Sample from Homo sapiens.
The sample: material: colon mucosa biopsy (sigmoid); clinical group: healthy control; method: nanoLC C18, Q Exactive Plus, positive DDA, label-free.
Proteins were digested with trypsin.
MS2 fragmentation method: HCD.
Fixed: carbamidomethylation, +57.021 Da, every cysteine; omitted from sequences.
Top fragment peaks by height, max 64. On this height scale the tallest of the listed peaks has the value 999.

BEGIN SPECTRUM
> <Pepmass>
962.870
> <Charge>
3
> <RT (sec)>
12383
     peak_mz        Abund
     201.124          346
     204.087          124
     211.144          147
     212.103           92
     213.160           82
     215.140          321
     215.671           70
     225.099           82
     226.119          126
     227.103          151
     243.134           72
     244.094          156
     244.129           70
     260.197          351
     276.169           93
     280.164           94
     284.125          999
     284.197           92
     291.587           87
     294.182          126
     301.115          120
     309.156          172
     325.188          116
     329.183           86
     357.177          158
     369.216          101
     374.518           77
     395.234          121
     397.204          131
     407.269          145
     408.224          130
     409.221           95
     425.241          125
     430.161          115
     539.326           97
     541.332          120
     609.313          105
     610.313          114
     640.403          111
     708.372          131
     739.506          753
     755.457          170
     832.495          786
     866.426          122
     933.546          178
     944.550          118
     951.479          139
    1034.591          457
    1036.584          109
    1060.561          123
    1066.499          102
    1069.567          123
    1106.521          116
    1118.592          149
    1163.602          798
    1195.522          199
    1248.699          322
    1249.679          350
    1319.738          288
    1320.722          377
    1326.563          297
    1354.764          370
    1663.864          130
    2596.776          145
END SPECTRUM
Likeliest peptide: TLKELGLVDGQELAVADVTTPQTVLFK via the M+1 peak [good]
Modifications: none
Chemical formula: C130H217N31O42
Monoisotopic mass: 2884.5797 Da
Share of listed intensity explained: 25%
Backbone bonds with an ion: 8 of 26
Measured neutral mass: 2885.588 Da (M+1 peak)
What each peak is: 832.495: y7; 1034.591: y9; 1248.699: y11; 215.140: b2; 1319.738: y12; 933.546: y8; 357.177: AVAD internal; 407.269: y3; 294.182: y2; 301.115: DGQ internal; 430.161: DGQE internal; 284.197: LGL internal; 329.183: QTV internal